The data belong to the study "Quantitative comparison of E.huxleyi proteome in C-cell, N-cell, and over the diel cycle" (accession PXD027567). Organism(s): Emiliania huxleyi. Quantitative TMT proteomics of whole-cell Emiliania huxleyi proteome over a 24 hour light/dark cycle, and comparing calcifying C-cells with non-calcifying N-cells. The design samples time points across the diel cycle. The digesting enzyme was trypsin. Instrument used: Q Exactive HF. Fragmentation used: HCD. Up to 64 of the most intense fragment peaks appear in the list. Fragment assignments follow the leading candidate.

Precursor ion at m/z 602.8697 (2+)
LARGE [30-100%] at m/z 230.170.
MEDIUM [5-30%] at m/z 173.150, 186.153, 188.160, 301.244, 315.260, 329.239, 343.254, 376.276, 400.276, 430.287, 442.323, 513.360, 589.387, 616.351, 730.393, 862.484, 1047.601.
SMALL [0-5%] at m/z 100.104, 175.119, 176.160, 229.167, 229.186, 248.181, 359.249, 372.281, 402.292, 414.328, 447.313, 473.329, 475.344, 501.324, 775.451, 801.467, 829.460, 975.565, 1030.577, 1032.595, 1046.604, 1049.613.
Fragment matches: 230.170 = intact tag, 315.260 = a1, 343.254 = b1, 359.249 = y1-NH3, 376.276 = y1, 402.292 = a2, 430.287 = b2, 473.329 = a3, 475.344 = y2, 501.324 = b3, 589.387 = y3, 616.351 = b4, 730.393 = b5, 775.451 = y5, 801.467 = a6, 829.460 = b6, 862.484 = y6
Proposed peptide: [TMT6plex]-ISADNVK[TMT6plex] [80%]; else [TMT6plex]-LSADNVK[TMT6plex] [20%]
These differ only by I and L, which have the same mass.
Observed mass: 1203.725 Da